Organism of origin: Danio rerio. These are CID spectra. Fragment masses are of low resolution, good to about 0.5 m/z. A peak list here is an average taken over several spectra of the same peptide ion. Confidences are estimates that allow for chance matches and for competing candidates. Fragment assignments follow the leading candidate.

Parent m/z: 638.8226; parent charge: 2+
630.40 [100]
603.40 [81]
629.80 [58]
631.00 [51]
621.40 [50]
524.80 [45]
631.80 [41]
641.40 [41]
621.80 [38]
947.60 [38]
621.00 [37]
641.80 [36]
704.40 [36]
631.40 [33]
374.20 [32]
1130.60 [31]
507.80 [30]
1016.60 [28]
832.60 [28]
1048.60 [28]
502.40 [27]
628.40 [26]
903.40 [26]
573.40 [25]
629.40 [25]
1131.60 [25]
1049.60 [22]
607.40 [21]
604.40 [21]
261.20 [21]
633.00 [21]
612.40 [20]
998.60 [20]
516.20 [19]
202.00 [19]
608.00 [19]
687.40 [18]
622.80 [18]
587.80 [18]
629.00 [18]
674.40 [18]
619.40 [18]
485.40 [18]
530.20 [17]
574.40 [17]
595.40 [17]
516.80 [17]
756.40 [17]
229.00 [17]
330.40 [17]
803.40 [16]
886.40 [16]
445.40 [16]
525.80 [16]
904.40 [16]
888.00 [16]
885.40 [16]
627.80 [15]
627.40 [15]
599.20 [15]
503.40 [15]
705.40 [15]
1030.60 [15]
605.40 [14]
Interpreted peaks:
261.20	y2 +NK
374.20	y3 +L
502.40	y4 +Q
603.40	y5 +T
704.40	y6 +T
832.60	y7 +Q
947.60	y8 +D
1048.60	y9 +T
524.80	y9++
229.00	b2 +DI
330.40	b3 +T
445.40	b4 +D
573.40	b5 +Q
674.40	b6 +T
903.40	b8 +TQ
1016.60	b9 +L
1130.60	b10 +N
485.40	y4-NH3
687.40	y6-NH3
1030.60	y9-H2O
885.40	b8-H2O
886.40	b8-NH3
998.60	b9-H2O
629.80	parent-H2O++
604.40	y5 13C
705.40	y6 13C
904.40	b8 13C
1049.60	y9 13C
1131.60	b10 13C
Peptide candidates:
* DITDQTTQLNK (confidence 99%)
Modifications: none; Calculated monoisotopic mass: 1275.6307 Da; Share of listed intensity explained: 46%; Residues the ladder does not order: D1-I2